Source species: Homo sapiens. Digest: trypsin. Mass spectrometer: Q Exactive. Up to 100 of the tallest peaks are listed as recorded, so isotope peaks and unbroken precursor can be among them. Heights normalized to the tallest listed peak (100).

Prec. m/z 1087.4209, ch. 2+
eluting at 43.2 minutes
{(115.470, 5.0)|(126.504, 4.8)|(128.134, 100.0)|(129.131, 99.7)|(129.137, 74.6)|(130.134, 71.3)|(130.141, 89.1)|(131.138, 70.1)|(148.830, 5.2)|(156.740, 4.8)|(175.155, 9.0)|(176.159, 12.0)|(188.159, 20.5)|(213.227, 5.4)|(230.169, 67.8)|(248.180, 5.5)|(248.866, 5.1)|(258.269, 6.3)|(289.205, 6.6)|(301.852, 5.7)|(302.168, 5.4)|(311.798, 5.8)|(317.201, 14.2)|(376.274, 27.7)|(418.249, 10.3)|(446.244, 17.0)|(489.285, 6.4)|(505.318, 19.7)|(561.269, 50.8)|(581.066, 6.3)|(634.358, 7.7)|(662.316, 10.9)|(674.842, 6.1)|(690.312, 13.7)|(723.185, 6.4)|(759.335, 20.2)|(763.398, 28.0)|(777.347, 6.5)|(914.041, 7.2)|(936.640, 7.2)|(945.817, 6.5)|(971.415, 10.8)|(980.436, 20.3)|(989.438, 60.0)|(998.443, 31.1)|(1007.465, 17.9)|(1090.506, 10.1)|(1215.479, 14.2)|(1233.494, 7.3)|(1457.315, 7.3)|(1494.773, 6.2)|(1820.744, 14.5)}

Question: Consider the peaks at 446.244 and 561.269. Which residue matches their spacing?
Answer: For a gap of 115.025, the match is aspartate (D), with residue mass 115.027.

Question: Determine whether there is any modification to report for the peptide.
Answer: Yes, as follows: a TMT 6/10/11-plex tag on the N-terminus, phosphorylation on S5, phosphorylation on T7 and a TMT 6/10/11-plex tag on K13.

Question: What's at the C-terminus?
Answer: Residue: lysine (K).

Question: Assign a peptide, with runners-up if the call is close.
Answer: [+229.1629]-SEDES[+79.9663]ET[+79.9663]EDEEEK[+229.1629] (99%)

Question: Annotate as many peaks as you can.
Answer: y1 +K[+229.1629] = 376.274; y2 +E = 505.318; y3 +E = 634.358; y4 +E = 763.398; y6 +ED = 1007.465; b1 +[+229.1629]-S = 317.201; b2 +E = 446.244; b3 +D = 561.269; b4 +E = 690.312; y7-H3PO4 = 1090.506; b5-H3PO4 = 759.335; a1 = 289.205; a2 = 418.249; a4 = 662.316; intact tag = 230.169; reporter = 128.134; reporter = 129.131; reporter = 129.137; reporter = 130.134; reporter = 130.141; reporter = 131.138

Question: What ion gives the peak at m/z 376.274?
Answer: At m/z 376.274: y1, corresponding to the last residue (K), charge 1+.